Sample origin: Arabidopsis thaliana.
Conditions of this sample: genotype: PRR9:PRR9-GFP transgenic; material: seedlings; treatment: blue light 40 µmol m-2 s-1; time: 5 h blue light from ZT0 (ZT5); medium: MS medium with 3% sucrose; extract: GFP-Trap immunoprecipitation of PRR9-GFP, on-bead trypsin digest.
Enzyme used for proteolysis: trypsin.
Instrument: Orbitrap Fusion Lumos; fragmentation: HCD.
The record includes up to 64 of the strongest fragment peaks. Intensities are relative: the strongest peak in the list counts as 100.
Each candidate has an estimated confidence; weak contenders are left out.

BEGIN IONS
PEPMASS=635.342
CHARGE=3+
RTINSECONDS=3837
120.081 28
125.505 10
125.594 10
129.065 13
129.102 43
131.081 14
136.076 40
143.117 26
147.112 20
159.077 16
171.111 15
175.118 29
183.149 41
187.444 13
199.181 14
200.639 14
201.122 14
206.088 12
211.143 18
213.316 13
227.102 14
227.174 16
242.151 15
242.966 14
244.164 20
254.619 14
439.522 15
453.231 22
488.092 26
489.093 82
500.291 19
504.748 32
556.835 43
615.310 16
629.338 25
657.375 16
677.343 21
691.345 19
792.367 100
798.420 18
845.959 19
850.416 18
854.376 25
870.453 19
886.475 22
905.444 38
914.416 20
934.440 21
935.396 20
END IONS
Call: [+57.0215]-RFSSAADILAGTSAARPR
ID confidence: 0.35
Could also be: other (prob. 0.65)
Measured neutral mass: 1903.004 Da
Marked peaks:
120.081	imm(F)
175.118	y1
242.151	LAG internal
453.231	b8(2+)
500.291	y10(2+)
556.835	y11(2+)
615.310	b12-H2O(2+)
629.338	prec-H2O(3+)
657.375	y6
677.343	b6
792.367	b7
798.420	y8-NH3
845.959	y17(2+)
886.475	y9
905.444	b8